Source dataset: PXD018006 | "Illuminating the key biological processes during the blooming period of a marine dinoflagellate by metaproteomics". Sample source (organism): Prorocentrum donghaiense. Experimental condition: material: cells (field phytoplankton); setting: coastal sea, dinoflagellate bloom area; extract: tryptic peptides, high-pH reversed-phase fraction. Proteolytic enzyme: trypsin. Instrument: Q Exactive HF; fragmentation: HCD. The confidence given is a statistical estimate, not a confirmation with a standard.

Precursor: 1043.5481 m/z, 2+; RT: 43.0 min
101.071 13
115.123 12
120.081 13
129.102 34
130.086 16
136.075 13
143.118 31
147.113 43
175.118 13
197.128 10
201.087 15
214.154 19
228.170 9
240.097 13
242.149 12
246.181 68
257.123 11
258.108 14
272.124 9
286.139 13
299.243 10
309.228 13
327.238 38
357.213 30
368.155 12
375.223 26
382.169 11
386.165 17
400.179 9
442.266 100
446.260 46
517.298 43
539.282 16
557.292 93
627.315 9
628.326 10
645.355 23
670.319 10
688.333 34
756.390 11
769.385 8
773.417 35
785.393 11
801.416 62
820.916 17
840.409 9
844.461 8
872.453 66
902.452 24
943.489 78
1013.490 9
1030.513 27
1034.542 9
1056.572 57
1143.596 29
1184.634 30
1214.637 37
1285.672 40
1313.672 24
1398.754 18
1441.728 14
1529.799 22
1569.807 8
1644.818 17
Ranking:
#1 K[+14.0157]AIDDMLAALQEQQAAEVK [very likely, 90%]
Modifications: methylation on K1; Precursor error: +1.9 ppm; Matched intensity: 92%; Bonds covered: 17 of 18; Neutral mass: 2085.082 Da
Matched peaks: 442.266 (b4), 557.292 (b5), 943.489 (b9), 246.181 (y2), 872.453 (b8), 801.416 (b7), 1056.572 (b10), 446.260 (y4), 147.113 (y1), 517.298 (y5), 1285.672 (y12), 327.238 (b3), 1214.637 (y11), 773.417 (y7), 688.333 (b6), 129.102 (y1-H2O), 1184.634 (b11), 357.213 (y3-H2O), 1143.596 (y10), 1030.513 (y9), 375.223 (y3), 902.452 (y8), 1313.672 (b12), 645.355 (y6), 1529.799 (y14), 214.154 (b2), 1398.754 (y13), 820.916 (b15 2+), 1644.818 (y15), 386.165 (int. QEQ), 130.086 (y1-NH3), 539.282 (b5-H2O), 201.087 (int. AE), 258.108 (int. QE), 1441.728 (b13), 309.228 (b3-H2O), 101.071 (imm Q), 240.097 (int. QE-H2O), 368.155 (int. QEQ-H2O), 115.123 (a1), 242.149 (int. LQ), 785.393 (b14 2+), 257.123 (int. QQ), 756.390 (y7-NH3), 670.319 (b6-H2O), 197.128 (b2-NH3), 628.326 (y6-NH3), 299.243 (a3), 400.179 (int. QAAE), 272.124 (int. AAE), 1034.542 (parent-H2O 2+), 1013.490 (y9-NH3), 228.170 (y2-H2O), 844.461 (a8)